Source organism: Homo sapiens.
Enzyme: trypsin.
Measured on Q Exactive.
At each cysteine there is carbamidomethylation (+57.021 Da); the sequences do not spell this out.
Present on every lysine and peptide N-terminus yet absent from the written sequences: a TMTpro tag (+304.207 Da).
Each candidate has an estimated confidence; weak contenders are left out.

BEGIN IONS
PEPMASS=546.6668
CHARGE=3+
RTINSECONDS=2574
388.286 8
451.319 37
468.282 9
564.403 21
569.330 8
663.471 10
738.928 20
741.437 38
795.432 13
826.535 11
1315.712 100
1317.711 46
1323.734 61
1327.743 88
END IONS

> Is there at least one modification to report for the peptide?
Nope.

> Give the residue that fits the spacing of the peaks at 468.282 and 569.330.
Subtraction gives 101.048, which matches the residue mass of threonine (T) (101.048).

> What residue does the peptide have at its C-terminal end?
Lysine (K)

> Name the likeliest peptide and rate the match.
YTSRYVLK (confident, 99%)

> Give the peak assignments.
y1: 451.319
y2: 564.403
y3: 663.471
y4: 826.535
b1: 468.282
b2: 569.330
b4-NH3: 795.432

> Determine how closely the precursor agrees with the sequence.
Against the calculated m/z of 546.6672, the error is -0.7 ppm.

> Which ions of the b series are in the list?
b1 and b2.

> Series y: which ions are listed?
y1, y2, y3 and y4.